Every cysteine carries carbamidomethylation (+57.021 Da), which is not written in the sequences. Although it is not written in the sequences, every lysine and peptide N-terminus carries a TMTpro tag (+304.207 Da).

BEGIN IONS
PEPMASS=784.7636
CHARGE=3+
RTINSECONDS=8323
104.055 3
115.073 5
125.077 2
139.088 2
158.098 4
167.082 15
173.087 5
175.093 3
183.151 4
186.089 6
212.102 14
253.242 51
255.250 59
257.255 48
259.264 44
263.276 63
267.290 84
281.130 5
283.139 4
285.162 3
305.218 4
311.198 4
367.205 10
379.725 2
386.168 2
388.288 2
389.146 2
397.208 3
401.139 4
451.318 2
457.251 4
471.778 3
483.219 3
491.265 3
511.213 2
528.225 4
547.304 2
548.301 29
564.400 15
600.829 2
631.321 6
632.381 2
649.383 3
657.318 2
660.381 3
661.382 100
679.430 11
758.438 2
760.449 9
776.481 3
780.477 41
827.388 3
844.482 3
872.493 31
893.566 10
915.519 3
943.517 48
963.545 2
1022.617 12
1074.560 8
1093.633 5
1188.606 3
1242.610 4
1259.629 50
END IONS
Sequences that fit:
- QDLPNAMNAAEITDKL (99%)
Formula: C89[13C]14H172N22[15N]4O33S
Error: +1.6 ppm
Matched intensity: 46%
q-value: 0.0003
Measured neutral mass: 2351.269 Da
Cleavage: one end was not made by the enzyme
Peak assignments: 564.400 y2 +KL | 679.430 y3 +D | 780.477 y4 +T | 893.566 y5 +I | 1022.617 y6 +E | 1093.633 y7 +A | 548.301 b2 +QD | 661.382 b3 +L | 758.438 b4 +P | 872.493 b5 +N | 943.517 b6 +A | 1074.560 b7 +M | 1188.606 b8 +N | 1259.629 b9 +A | 1242.610 b9-NH3 | 844.482 a5 | 915.519 a6 | 186.089 internal-NA | 212.102 internal-PN | 283.139 internal-PNA | 386.168 internal-NAAE | 528.225 internal-PNAMN | 649.383 internal-TDK | 104.055 immonium M

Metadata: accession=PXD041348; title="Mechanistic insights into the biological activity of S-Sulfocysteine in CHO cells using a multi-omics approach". The biological material was derived from Cricetulus griseus. The sample: run type: fraction series; strain: CHO-K1 GS; material: cells; extract: tryptic peptides, high pH reversed-phase fraction; fraction: fraction 2. Digestion was done with trypsin. These spectra were measured on timsTOF Pro.